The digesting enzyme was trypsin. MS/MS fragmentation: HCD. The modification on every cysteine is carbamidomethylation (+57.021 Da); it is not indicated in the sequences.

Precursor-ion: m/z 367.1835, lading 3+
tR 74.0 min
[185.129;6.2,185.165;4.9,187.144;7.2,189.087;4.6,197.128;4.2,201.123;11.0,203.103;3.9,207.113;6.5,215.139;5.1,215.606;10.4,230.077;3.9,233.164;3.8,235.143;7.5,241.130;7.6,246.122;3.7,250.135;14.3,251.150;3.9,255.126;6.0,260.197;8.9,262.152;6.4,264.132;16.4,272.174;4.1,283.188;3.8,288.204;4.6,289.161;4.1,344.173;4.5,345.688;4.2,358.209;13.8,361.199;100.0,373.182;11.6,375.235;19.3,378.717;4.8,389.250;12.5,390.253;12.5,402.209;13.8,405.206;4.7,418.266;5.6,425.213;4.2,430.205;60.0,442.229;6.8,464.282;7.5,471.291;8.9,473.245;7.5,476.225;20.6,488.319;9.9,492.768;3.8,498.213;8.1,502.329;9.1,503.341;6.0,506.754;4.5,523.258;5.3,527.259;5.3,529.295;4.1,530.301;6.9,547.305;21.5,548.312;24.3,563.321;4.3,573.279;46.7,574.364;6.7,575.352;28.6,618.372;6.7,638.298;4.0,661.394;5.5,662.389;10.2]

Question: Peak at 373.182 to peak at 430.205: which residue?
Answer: Spacing 57.023 -> glycine (G), residue mass 57.021.

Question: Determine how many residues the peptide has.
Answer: Length: 9 residues.

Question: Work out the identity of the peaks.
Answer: 361.199 y2+, 476.225 y3+, 573.279 y4+, 442.229 y7++, 506.754 y8++, 373.182 b3+, 430.205 b4+, 215.606 b4++, 527.259 b5+, 264.132 b5++, 344.173 y2-NH3+, 255.126 b5-H2O++, 189.087 a2+, 402.209 a4+

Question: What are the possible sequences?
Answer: SERGPPDWR
Probability correct: 99%

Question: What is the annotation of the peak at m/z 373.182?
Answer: The peak at m/z 373.182 comes from b3+, that is, the first 3 residues (SER), charge 1+.